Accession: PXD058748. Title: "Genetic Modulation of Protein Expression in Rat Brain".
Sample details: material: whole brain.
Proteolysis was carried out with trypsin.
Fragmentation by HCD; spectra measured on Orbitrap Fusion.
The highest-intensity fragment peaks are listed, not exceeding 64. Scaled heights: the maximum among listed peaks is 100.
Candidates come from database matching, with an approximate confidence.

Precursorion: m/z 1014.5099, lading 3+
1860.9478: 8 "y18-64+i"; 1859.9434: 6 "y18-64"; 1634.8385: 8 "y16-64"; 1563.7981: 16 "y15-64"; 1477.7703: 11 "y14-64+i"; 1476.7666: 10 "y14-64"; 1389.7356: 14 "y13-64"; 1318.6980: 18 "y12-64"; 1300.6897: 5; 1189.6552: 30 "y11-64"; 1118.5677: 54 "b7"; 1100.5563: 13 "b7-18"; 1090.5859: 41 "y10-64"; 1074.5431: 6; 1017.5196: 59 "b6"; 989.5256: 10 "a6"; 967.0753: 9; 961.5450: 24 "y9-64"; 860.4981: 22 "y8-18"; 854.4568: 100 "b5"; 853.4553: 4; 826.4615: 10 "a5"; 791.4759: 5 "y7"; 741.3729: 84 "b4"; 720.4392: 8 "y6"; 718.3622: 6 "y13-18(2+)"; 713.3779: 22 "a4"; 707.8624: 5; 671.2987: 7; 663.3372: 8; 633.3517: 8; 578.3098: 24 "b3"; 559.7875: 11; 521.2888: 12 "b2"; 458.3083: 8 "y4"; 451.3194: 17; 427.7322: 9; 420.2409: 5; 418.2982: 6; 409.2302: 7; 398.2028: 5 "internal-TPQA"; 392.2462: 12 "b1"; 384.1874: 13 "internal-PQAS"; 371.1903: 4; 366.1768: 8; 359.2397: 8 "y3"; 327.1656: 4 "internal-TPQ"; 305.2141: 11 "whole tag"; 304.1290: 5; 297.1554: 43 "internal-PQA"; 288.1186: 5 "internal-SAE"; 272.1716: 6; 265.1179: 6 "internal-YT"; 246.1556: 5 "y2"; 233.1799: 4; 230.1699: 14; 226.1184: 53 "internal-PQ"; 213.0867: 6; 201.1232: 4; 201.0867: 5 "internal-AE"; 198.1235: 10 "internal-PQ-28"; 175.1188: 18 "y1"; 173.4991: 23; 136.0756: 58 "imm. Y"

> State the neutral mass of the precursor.
It comes to 3040.508 Da, via (m/z − 1.00728) × 3.

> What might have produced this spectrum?
[TMTpro]-SEGYLYTPQASSAEVEM[Oxidation]SAYVVLAR, probability 99%

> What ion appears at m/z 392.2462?
That peak, m/z 392.2462, is b1: the first residue (S), charge 1+.

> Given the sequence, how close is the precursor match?
By calculation the m/z is 1014.5081, which means an error of +1.8 ppm.

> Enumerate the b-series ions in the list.
b1, b2, b3, b4, b5, b6 and b7.

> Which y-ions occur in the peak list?
y1, y2, y3, y4, y6 and y7.